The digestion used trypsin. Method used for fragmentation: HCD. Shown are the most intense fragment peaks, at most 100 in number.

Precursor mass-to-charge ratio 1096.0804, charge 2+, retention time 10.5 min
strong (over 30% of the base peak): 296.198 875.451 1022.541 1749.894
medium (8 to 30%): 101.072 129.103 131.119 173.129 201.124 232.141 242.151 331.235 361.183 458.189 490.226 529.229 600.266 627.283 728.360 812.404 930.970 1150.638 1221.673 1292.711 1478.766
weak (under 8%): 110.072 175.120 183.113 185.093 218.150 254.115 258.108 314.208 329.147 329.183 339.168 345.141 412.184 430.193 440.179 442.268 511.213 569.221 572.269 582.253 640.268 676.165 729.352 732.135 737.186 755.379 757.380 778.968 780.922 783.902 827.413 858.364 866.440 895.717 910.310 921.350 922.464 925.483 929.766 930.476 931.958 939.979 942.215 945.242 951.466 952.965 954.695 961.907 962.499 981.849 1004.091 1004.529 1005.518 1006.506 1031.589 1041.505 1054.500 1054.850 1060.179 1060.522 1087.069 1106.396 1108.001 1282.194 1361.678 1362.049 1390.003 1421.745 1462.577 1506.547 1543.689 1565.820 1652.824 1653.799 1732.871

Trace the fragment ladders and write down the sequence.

Since the precursor at m/z 1096.0804 has charge 2+, its neutral mass is 2190.146 Da.

Beginning at water plus a proton (19.018), read the y ions from the C-terminus:
y1 175.120: +156.102 = R
y2 232.141: +57.021 = G
y3 361.183: +129.042 = E
y4 490.226: +129.043 = E
y5 627.283: +137.057 = H
y6 755.379: +128.096 = K
y7 812.404: +57.025 = G
y8 925.483: +113.079 = L/I
y9 1022.541: +97.058 = P
y10 1150.638: +128.097 = K
y11 1221.673: +71.035 = A
y12 1292.711: +71.038 = A
y13 1421.745: +129.034 = E
y14 1478.766: +57.021 = G
y16 1652.824: +174.058 = a gap consistent with S + S
y17 1749.894: +97.070 = P
Subtract the last y ion from the whole peptide (MH+): 441.26 = residues not identified by this step

b-ion series, N-terminus onward, starting at 1.007 (a proton):
b2 201.124: +200.117 = a gap consistent with L/I + S, or T + V
b3 314.208: +113.084 = L/I
b4 442.268: +128.060 = Q

Result: [200.117]LQP[174.058]GEAAKPLGKHEEGR, incomplete where a mass is shown. Any L could be I.

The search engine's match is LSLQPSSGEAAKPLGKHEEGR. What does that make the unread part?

Gap 200.117 -> LS (200.116)
Gap 174.058 -> SS (174.064)
Peptide mass: 2190.139 Da (calculated).

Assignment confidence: confident
Assigned peaks: 101.072 [imm. Q]; 110.072 [imm. H]; 173.129 [a2]; 175.120 [y1]; 183.113 [b2-H2O]; 185.093 [internal-PS]; 201.124 [b2]; 232.141 [y2]; 242.151 [internal-LQ]; 258.108 [internal-GEA]; 296.198 [b3-H2O]; 314.208 [b3]; 329.147 [internal-PSSG]; 329.183 [internal-SLQ]; 345.141 [internal-SGEA]; 361.183 [y3]; 442.268 [b4]; 458.189 [internal-PSSGE]; 490.226 [y4]; 529.229 [internal-PSSGEA]; 627.283 [y5]; 755.379 [y6]; 812.404 [y7]; 866.440 [y17-H2O^2+]; 875.451 [y17^2+]; 925.483 [y8]; 930.476 [y18-H2O^2+]; 930.970 [y18-NH3^2+]; 1004.529 [y9-H2O]; 1005.518 [y9-NH3]; 1022.541 [y9]; 1087.069 [prec-H2O^2+]; 1150.638 [y10]; 1221.673 [y11]; 1292.711 [y12]; 1421.745 [y13]; 1478.766 [y14]; 1565.820 [y15]; 1652.824 [y16]; 1732.871 [y17-NH3]; 1749.894 [y17]